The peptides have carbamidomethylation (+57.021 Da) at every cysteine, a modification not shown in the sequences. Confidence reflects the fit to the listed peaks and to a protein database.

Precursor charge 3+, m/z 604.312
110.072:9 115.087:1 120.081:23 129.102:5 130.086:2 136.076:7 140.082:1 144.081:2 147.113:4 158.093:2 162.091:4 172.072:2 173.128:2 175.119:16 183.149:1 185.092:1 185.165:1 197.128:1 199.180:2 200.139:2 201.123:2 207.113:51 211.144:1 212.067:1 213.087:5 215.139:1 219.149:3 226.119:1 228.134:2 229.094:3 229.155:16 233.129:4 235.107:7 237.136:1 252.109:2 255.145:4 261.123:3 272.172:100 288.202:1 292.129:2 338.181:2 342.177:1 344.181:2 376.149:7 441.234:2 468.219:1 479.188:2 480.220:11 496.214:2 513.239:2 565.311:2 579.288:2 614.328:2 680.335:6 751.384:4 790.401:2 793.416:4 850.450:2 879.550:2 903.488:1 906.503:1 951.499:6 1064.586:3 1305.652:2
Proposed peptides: {"SFGNNNLITVHNIDPR": "firm"}
Molecular formula: C78H123N25O25
Calculated mass: 1809.9122 Da
Matched intensity: 73%
Bonds covered: 9 of 15
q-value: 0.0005
Annotation: y(1) 175.119 | y(2) 272.172 | y(5) 614.328 | y(6) 751.384 | y(7) 850.450 | y(8) 951.499 | y(9) 1064.586 | b(2) 235.107 | b(3) 292.129 | y(1)-NH3 158.093 | y(2)-NH3 255.145 | a(2) 207.113 | internal GN 172.072 | internal TV-CO 173.128 | internal DP-CO 185.092 | internal IT-H2O 197.128 | internal NL-CO 200.139 | internal TV 201.123 | internal DP 213.087 | internal IT 215.139 | internal NL 228.134 | internal NN 229.094 | internal VH 237.136 | internal HN 252.109 | internal TVH 338.181 | internal NNL 342.177 | internal HNID 480.220 | imm. H 110.072 | imm. F 120.081

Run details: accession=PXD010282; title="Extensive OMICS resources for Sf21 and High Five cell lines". Species in the dataset: Spodoptera frugiperda and Trichoplusia ni. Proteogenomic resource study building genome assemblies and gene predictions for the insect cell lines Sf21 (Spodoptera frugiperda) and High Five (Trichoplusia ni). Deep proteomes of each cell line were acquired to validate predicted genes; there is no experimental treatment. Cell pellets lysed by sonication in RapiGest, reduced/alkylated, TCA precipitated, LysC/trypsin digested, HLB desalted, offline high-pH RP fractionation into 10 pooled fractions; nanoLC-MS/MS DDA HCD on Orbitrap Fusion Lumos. Conditions of this sample: strain: Sf21; material: cells; extract: tryptic peptides, high pH reversed-phase prefractionated; method: MaxQuant Andromeda peak list, HCD FTMS. Proteolysis was carried out with trypsin. The software merged each recognised isotope cluster into one peak at charge 1.